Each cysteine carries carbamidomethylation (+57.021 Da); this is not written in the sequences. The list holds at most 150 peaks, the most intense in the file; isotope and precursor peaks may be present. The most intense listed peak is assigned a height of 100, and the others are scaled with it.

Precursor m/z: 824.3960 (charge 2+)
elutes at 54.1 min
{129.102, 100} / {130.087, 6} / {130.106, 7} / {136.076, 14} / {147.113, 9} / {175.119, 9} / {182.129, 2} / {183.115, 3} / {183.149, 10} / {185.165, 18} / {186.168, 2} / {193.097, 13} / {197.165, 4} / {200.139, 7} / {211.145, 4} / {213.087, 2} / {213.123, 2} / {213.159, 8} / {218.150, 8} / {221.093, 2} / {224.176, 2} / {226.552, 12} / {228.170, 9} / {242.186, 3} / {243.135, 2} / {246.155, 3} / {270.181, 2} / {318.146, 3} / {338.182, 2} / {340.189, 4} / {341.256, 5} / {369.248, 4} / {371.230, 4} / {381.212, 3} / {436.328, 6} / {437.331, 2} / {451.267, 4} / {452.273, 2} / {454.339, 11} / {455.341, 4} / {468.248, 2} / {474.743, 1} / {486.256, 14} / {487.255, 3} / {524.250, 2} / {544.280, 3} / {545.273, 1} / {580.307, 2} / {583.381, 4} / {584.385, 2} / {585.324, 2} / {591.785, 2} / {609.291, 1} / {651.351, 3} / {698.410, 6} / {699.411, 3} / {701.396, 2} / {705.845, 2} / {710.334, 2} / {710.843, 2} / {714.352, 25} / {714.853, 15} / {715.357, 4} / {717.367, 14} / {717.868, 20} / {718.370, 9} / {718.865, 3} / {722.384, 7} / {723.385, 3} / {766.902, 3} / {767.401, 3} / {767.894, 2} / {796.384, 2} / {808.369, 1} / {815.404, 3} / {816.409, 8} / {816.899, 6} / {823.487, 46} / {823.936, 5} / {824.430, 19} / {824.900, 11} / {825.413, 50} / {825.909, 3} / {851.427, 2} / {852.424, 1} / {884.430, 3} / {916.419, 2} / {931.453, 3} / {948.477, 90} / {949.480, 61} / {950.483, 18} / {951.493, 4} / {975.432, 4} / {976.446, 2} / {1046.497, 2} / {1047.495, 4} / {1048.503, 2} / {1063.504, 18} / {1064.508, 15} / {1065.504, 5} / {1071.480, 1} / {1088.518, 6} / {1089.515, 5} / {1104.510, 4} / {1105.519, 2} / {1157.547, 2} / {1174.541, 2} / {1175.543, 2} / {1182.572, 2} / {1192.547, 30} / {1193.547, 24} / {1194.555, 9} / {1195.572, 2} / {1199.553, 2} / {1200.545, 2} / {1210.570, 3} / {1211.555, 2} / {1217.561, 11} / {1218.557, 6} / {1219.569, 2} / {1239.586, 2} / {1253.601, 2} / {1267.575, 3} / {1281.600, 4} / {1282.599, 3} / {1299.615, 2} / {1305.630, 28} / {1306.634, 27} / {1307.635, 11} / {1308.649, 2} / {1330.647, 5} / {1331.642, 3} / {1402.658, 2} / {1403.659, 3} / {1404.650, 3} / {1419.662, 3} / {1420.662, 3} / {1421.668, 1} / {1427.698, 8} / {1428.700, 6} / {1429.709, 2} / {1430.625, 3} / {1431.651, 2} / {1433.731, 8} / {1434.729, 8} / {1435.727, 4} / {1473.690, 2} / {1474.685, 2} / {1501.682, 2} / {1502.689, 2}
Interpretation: GYPIELCRDYYAK
Probability: 99%
Molecular formula: C75H110N18O22S | Monoisotopic mass: 1646.7763 Da | Bonds covered: 10 of 12
Fragment matches:
y1-H2O	129.10
y1-NH3	130.09
y1-H2O M+1	130.11
immonium Y	136.08
y1	147.11
a2	193.10
y2-H2O	200.14
y2	218.15
b2	221.09
b3	318.15
y3	381.21
y4	544.28
y9^2	609.29
y11-NH3^2	705.85
y11^2	714.35
y11^2 M+1	714.85
y11^2 M+2	715.36
y6	815.40
y7	975.43
y8	1088.52
y8 M+1	1089.52
b9	1104.51
b9 M+1	1105.52
y9-H2O	1199.55
y9-NH3	1200.55
y9	1217.56
y9 M+1	1218.56
y9 M+2	1219.57
a10	1239.59
b10	1267.58
y10	1330.65
y10 M+1	1331.64
y11	1427.70
y11 M+1	1428.70
y11 M+2	1429.71
b11	1430.63
a12	1473.69
a12 M+1	1474.69
b12	1501.68
b12 M+1	1502.69

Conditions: Organism: Fervidobacterium pennivorans DSM 9078. The sample: strain: DSM 9078; genome: CP003260. The proteins were cleaved with trypsin. Instrument for these spectra: Orbitrap Exploris 480.